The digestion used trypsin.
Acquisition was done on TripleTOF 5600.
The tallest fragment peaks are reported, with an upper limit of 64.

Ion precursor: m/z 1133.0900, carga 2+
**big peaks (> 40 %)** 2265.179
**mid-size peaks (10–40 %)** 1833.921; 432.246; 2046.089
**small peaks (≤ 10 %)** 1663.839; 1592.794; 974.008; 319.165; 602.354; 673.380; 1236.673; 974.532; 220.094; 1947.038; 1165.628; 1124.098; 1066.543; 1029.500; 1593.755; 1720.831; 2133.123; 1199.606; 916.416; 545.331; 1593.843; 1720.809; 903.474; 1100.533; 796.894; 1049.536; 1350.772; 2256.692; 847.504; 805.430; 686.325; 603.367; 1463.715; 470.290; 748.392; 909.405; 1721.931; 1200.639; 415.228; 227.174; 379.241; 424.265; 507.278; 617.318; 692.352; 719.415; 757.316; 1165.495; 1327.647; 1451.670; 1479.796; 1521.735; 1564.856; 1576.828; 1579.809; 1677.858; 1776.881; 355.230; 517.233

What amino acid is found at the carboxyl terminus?
The residue is asparagine (N).

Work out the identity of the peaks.
220.094 (y2 +SN) | 319.165 (y3 +V) | 432.246 (y4 +I) | 545.331 (y5 +I) | 602.354 (y6 +G) | 673.380 (y7 +A) | 1066.543 (y11) | 1165.628 (y12 +V) | 1236.673 (y13 +A) | 686.325 (b7) | 916.416 (b9 +TE) | 1029.500 (b10 +L) | 1100.533 (b11 +A) | 1199.606 (b12 +V) | 1521.735 (b15 +QHG) | 1592.794 (b16 +A) | 796.894 (b16++) | 1663.839 (b17 +A) | 1720.831 (b18 +G) | 1833.921 (b19 +I) | 1947.038 (b20 +I) | 974.008 (b20++) | 2046.089 (b21 +V) | 2133.123 (b22 +S) | 1049.536 (y11-NH3) | 1677.858 (y17-NH3) | 1124.098 (precursor-H2O++) | 227.174 (int. II) | 355.230 (int. AGII)

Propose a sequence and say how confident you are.
  GVITAEDTELAVQHGAAGIIVSN (prob. 0.99)

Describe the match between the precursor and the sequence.
The calculated m/z is 1133.0897, so the error is +0.3 ppm.